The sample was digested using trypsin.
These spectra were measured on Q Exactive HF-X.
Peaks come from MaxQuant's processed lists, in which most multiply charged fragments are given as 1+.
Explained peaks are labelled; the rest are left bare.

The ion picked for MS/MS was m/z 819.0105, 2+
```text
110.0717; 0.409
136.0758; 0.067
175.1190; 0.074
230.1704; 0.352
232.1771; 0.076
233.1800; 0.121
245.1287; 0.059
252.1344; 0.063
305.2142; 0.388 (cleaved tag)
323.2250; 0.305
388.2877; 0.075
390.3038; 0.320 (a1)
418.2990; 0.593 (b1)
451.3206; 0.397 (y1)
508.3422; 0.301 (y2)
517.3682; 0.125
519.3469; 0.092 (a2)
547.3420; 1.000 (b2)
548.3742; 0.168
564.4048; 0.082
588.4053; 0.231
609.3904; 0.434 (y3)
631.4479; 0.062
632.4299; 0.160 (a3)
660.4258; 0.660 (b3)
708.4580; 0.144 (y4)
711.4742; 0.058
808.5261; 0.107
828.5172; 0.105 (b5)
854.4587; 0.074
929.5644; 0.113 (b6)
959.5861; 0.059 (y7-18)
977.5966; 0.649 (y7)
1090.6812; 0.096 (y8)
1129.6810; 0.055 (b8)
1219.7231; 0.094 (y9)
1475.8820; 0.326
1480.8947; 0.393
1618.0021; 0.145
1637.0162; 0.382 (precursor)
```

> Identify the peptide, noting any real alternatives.
#1 [TMTpro]-IELPATVTGK[TMTpro] [confident]